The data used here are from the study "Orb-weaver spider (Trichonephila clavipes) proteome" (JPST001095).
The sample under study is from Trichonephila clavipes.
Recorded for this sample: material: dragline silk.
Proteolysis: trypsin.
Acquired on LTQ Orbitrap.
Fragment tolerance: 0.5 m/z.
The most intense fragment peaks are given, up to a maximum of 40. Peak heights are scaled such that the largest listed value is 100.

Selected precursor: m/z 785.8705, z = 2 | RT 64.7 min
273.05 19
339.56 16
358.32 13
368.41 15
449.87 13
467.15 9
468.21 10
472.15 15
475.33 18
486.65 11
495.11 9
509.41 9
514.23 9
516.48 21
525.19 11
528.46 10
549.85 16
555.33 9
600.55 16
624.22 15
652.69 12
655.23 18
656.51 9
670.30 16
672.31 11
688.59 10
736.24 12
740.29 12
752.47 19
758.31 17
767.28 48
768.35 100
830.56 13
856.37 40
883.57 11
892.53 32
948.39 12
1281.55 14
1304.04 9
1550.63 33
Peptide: GPGGESGGAAAAAAAADGGR 60%; alternatively something unlisted 40%
Annotation: 467.15 is b6-H2O, 475.33 is y5, 514.23 is a7, 528.46 is y6-H2O, 670.30 is b9, 688.59 is y8, 830.56 is y10, 883.57 is b12 or y11-H2O